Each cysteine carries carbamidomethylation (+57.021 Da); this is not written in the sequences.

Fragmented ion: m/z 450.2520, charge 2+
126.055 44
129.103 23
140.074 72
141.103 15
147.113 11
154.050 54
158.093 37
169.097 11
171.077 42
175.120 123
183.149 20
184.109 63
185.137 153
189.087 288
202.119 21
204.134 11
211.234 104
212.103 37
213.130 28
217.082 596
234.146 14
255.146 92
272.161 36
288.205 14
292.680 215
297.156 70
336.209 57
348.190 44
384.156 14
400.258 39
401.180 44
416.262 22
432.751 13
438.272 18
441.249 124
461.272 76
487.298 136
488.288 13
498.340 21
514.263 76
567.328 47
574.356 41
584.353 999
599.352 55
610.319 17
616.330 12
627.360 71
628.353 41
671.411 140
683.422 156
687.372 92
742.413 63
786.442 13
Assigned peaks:
141.103  internal PA-CO
158.093  y1-NH3
169.097  internal PA
175.120  y1
189.087  a2
217.082  b2
288.205  y2
292.680  y5++
297.156  internal PAQ
416.262  y3
441.249  parent-H2O++
487.298  y4
567.328  y5-NH3
584.353  y5
683.422  y6
Sequence: SEVPAQIR, almost certain, 99%
Modified residues: none; Molecular formula: C38H66N12O13; Calculated mass: 898.4872 Da; Precursor error: +2.5 ppm; Explained intensity: 62%; Backbone bonds with an ion: 6 of 7; Source protein: UDP-N-acetylmuramoyl-L-alanyl-D-glutamate--2,6-diaminopimelate ligase (murE, Q57C73); Protein positions: 409-416; Observed mass: 898.489 Da; Stretches of unproven order: S1-E2
Another precursor seems to contribute: RDELIPR [z=2] - b3 401.180, y4 498.340, b4 514.263, y6 742.413

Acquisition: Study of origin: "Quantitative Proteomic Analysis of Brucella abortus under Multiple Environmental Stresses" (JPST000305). Species: Brucella abortus. Digest: trypsin. Mass spectrometer used: Q Exactive.